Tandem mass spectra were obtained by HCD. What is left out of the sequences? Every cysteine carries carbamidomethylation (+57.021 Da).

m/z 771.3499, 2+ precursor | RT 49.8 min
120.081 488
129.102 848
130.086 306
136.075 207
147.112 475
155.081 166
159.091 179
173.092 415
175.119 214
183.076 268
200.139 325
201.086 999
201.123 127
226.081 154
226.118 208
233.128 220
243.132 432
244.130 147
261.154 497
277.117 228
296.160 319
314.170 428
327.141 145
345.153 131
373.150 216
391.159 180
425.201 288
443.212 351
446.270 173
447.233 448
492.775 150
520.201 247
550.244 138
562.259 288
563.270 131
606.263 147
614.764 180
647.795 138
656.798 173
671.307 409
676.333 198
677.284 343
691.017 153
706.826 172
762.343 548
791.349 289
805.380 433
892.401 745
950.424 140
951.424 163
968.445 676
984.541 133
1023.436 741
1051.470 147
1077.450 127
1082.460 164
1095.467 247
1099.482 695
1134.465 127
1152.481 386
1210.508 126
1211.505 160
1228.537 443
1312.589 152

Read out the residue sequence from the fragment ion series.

At charge 2+, a precursor m/z of 771.3499 gives a neutral mass of 1540.685 Da.

The y series is read from the C-terminus and starts from water plus a proton (19.018):
y1 147.112: +128.094 = K
y2 261.154: +114.042 = N
y3 447.233: +186.079 = W
y4 562.259: +115.026 = D
y5 677.284: +115.025 = D
y6 805.380: +128.096 = K
y7 968.445: +163.065 = Y
y8 1099.482: +131.037 = M
y9 1228.537: +129.055 = E
Last y -> MH+ (whole peptide): 313.16 = a gap that this step does not resolve

b series, read from the N-terminus, starting from a proton (1.007):
b2 201.086: +200.079 = a gap that could be A + E
b3 314.170: +113.084 = L/I
b4 443.212: +129.042 = E
b ion 1095.467: +652.255 = a gap that this step does not resolve
From the last b ion to the whole peptide (MH+, less water): 428.21 = a gap that this step does not resolve

So far the sequence reads [200.079]LEMYKDDWNK, with masses in place of the unread parts. L stands for leucine or isoleucine, which have the same mass.

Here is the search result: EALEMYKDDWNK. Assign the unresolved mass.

- EA: calculated 200.080, observed 200.079
Its calculated mass is 1540.687 Da, and the precursor gives 1540.685.

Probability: 99%
Interpreted peaks: 129.102 y1-H2O; 130.086 y1-NH3; 136.075 immonium Y; 147.112 y1; 159.091 immonium W; 173.092 a2; 183.076 b2-H2O; 201.086 b2; 243.132 internal LE; 244.130 y2-NH3; 261.154 y2; 296.160 b3-H2O; 314.170 b3; 425.201 b4-H2O; 443.212 b4; 447.233 y3; 550.244 y8²⁺; 562.259 y4; 614.764 y9²⁺; 671.307 y10²⁺; 677.284 y5; 706.826 y11²⁺; 762.343 parent-H2O²⁺; 805.380 y6; 950.424 y7-H2O; 951.424 y7-NH3; 968.445 y7; 1077.450 b9-H2O; 1082.460 y8-NH3; 1095.467 b9; 1099.482 y8; 1210.508 y9-H2O; 1211.505 y9-NH3; 1228.537 y9